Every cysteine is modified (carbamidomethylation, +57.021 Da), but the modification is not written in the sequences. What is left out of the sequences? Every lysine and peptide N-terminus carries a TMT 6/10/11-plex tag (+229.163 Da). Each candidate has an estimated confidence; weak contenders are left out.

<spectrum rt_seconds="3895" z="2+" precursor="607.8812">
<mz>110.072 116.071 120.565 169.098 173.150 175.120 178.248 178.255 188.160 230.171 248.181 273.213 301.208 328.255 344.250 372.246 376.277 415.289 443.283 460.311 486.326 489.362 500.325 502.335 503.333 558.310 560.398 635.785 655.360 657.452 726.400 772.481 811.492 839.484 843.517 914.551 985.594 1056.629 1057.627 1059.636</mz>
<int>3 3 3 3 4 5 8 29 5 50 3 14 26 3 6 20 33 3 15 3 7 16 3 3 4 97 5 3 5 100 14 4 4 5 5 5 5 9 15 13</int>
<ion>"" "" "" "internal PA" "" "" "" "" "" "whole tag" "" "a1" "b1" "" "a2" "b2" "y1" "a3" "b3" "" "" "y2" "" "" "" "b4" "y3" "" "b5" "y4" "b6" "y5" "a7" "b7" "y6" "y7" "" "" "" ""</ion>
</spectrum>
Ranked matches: {"AAADPAIK": "99%"}
Mods: only the fixed ones; Elemental formula: C49[13C]8H97N11[15N]2O15; Calculated mass: 1213.7436 Da; Precursor error: +3.5 ppm; Matched intensity: 77%; Taxon: Desulfitobacterium hafniense; Precursor neutral mass: 1213.748 Da; Residues whose order the peaks leave open: none

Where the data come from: Species sampled: Desulfitobacterium hafniense DCB-2. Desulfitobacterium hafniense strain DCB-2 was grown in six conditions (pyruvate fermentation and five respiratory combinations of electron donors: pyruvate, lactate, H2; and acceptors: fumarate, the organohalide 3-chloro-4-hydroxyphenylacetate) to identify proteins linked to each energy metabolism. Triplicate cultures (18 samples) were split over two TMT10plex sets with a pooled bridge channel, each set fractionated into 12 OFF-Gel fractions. Sample details: strain: DCB-2; material: cells; extract: OFF-Gel peptide fraction; fraction: 03. Digested with trypsin. MS2 spectra: HCD, acquired on Orbitrap Fusion Lumos.